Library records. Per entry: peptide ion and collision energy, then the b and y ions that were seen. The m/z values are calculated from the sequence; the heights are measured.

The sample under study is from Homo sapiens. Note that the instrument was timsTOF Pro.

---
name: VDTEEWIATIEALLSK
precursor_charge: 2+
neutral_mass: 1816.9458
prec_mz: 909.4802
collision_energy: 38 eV
moz: [445.193,574.235,760.315,873.399,945.562]
relInt: [693,744,999,489,999]
label: ["b4","b5","b6","b7","y9"]

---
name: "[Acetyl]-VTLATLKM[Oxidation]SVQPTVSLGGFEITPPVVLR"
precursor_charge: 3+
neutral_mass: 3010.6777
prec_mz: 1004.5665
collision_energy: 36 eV
moz: [340.726,512.313,583.393,680.445,742.927,764.426,781.493,842.985,891.512,892.995,894.577,995.040,1003.549,1023.620,1059.561,1102.618,1166.627,1170.688,1284.731]
relInt: [905,973,914,580,888,999,555,563,811,649,256,845,717,478,879,376,546,709,743]
label: ["y6++","y9++","y5","y6","y14++","b14++","y7","y16++","y17++","b17++","y8","b19++","b9","y9","b20++","b10","b22++","y10","y12"]

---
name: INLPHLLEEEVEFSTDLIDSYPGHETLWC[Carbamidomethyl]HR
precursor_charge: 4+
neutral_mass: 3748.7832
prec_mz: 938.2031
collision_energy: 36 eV
moz: [465.774,472.209,501.235,575.330,594.817,644.351,646.801,688.414,708.872,782.406,829.362,885.904,990.502,999.960,1047.044,1050.484,1094.000,1167.534,1188.626,1232.055]
relInt: [56,364,556,495,999,486,630,369,215,784,406,257,224,462,275,131,173,290,285,313]
label: ["b8++","y3","y7++","b5","b10++","b11++","y10++","b6","b12++","b13++","y13++","y14++","b17++","y16++","b18++","y17++","y18++","y19++","b10","y20++"]

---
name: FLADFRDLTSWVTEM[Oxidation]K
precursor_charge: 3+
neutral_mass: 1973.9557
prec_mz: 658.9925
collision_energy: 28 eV
moz: [294.148,447.224,448.713,524.238,540.280,583.796,623.307,676.835,691.343,726.370,750.393,764.877,809.386,822.390,857.909,896.418,914.451,914.932,1166.584]
relInt: [411,529,689,999,310,358,545,433,460,668,299,689,593,625,759,363,502,305,315]
label: ["y2","b4","y7++","y4","b9++","b10++","y5","b11++","y11++","b12++","b6","y12++","y6","y13++","y14++","y7","y15++","b15++","b10"]